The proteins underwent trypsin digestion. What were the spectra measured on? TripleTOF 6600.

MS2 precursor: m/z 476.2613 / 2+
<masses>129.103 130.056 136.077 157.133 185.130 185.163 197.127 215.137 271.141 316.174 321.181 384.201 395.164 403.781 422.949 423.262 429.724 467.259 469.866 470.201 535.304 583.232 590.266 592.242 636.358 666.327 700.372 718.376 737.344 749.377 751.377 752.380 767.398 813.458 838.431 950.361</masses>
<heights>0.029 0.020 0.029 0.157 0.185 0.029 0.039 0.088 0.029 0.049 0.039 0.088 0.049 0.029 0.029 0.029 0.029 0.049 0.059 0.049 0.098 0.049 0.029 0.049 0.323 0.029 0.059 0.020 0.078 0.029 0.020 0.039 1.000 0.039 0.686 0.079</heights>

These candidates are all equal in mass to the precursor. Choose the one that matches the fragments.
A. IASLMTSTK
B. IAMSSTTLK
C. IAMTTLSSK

C fits best. Count the b and y ions that match: 4 for A, 6 for B and 9 for C.

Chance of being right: 99%
Explained peaks:
321.181  y3
535.304  y5
636.358  y6
767.398  y7
384.201  y7²⁺
838.431  y8
185.130  b2
316.174  b3
718.376  b7
129.103  y1-H2O
749.377  y7-H2O
700.372  b7-H2O
157.133  a2
467.259  parent-H2O²⁺